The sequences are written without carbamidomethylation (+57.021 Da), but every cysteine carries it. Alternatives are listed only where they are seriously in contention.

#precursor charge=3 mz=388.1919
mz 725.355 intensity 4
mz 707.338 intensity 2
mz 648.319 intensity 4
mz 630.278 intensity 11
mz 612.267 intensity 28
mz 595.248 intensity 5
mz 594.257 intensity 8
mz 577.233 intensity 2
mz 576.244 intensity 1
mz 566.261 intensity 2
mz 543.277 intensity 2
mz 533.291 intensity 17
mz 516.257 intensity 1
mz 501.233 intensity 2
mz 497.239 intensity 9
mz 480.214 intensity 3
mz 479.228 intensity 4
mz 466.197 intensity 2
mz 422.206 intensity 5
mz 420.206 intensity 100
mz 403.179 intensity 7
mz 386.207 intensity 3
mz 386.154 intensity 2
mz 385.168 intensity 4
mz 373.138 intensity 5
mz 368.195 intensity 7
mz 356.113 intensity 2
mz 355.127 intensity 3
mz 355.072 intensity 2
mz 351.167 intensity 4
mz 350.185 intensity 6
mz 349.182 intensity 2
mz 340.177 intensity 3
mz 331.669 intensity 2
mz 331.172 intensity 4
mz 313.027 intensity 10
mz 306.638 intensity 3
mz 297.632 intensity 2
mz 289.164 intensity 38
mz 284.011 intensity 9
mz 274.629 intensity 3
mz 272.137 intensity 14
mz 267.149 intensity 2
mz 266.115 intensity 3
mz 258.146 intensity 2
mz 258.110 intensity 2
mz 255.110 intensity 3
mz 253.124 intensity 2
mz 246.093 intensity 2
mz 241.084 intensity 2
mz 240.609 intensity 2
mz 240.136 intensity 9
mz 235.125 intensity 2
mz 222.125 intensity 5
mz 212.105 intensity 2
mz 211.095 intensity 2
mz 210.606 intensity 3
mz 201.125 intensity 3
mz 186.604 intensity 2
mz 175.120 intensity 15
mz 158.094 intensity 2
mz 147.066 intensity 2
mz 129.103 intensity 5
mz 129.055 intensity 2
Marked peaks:
m/z 158.09: y1-NH3
m/z 175.12: y1
m/z 210.61: y3^2
m/z 240.14: b2-H2O
m/z 246.09: internal MN
m/z 258.11: internal QE
m/z 258.15: b2
m/z 267.15: y4^2
m/z 272.14: y2-NH3
m/z 289.16: y2
m/z 306.64: b5-H2O^2
m/z 355.13: internal QED-H2O
m/z 368.20: b3-H2O
m/z 373.14: internal QED
m/z 386.21: b3
m/z 403.18: y3-NH3
m/z 420.21: y3
m/z 497.24: b4-H2O
m/z 501.23: internal KQED
m/z 533.29: y4
m/z 612.27: b5-H2O
m/z 630.28: b5
m/z 648.32: y5
m/z 725.36: b6-H2O
Likeliest peptide: EKQEDIMNR, probability 0.99
PTMs: none; Calculated mass: 1161.5448 Da; Bonds covered: 7 of 8; From protein: Nuclear pore complex protein Nup88 (NUP88, Q99567); Residues: 631-639; Species: Homo sapiens; Observed mass: 1161.554 Da

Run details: The biological source of the sample is Homo sapiens. The digestion used trypsin. Fragmentation was carried out by HCD.